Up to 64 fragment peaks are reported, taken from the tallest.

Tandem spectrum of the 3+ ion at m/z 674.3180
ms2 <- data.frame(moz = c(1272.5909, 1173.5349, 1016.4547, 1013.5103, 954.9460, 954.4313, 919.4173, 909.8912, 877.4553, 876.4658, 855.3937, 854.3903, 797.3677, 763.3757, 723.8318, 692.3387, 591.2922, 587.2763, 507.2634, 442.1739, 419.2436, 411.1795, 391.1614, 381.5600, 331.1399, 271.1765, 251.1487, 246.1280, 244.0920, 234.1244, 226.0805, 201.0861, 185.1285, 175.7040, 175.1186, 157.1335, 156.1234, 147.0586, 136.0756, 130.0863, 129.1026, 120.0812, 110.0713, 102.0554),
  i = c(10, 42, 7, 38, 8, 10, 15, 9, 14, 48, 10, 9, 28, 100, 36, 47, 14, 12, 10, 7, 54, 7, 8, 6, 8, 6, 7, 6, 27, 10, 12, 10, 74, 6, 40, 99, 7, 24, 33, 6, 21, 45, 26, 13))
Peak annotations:
y7+	763.3757
a2+	157.1335
b2+	185.1285
y3+	419.2436
y8+	876.4658
y6+	692.3387
imm F	120.0812
y1+	175.1186
y9+	1013.5103
y12++	723.8318
y13++	797.3677
internal EN	244.0920
imm H	110.0713
y5+	591.2922
imm E	102.0554
y10++	587.2763
internal EN-H2O	226.0805
y16++	954.4313
internal AE	201.0861
y9++	507.2634
y14++	854.3903
internal ENF	391.1614
internal C[Carbamidomethyl]HL	411.1795
internal HL	251.1487
y2-NH3+	271.1765
Rank 1: LAENFC[Propionamide]VC[Carbamidomethyl]HLATGDMLR [75%]

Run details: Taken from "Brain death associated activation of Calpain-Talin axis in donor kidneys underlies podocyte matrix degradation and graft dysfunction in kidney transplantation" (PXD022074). organism=Homo sapiens. Conditions of this sample: run type: fraction series; material: kidney cortex biopsy, pooled; fraction: gel slice 18. Enzyme used for proteolysis: trypsin. The instrument in this experiment was Q Exactive HF.